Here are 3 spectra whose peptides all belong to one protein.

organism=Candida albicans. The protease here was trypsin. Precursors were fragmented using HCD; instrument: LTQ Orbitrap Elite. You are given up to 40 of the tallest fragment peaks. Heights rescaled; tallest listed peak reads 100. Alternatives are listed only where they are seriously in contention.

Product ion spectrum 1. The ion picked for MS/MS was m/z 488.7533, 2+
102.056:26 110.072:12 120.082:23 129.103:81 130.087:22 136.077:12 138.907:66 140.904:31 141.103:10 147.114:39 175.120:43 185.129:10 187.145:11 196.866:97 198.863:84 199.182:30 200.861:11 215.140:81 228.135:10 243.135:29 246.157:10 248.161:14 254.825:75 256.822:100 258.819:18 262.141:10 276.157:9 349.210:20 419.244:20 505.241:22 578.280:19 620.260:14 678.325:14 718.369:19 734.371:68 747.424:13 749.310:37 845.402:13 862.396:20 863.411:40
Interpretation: IEGVNDTTK - 99%
Fragment ions: 147.11 -> y1, 248.16 -> y2, 349.21 -> y3, 578.28 -> y5, 734.37 -> y7, 863.41 -> y8, 243.14 -> b2, 129.10 -> y1-H2O, 130.09 -> y1-NH3, 845.40 -> y8-H2O, 215.14 -> a2, 102.06 -> imm(E)

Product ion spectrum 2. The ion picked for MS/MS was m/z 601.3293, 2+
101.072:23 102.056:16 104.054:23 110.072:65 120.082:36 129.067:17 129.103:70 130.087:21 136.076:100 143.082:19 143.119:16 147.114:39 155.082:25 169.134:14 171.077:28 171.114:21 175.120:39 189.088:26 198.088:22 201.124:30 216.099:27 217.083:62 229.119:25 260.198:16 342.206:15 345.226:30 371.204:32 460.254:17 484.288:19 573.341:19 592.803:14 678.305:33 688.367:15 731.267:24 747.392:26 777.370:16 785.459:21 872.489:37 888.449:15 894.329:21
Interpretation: TDLSSTILHSK - 99%
Fragment ions: 147.11 -> y1, 371.20 -> y3, 484.29 -> y4, 785.46 -> y7, 872.49 -> y8, 217.08 -> b2, 129.10 -> y1-H2O, 130.09 -> y1-NH3, 189.09 -> a2, 110.07 -> imm(H)

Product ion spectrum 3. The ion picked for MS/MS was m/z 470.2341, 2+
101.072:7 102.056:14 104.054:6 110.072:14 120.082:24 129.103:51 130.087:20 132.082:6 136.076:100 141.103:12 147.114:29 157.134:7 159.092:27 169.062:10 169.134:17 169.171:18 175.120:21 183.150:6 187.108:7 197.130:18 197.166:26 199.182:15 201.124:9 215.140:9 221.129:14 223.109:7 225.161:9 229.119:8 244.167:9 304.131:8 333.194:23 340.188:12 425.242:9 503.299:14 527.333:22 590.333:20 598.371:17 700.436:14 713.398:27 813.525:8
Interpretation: EGYSGLWK - 99%
Fragment ions: 147.11 -> y1, 333.19 -> y2, 503.30 -> y4, 590.33 -> y5, 129.10 -> y1-H2O, 130.09 -> y1-NH3, 169.06 -> b2-H2O, 102.06 -> a1, 136.08 -> imm(Y), 159.09 -> imm(W)

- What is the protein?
  Mitochondrial thiamine pyrophosphate carrier 1 (CAALFM_C209510CA, Q59YC3).

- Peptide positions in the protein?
  TDLSSTILHSK (247-257), IEGVNDTTK (375-383), EGYSGLWK (538-545).

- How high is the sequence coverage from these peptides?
  5% of the sequence (28 out of 572 residues).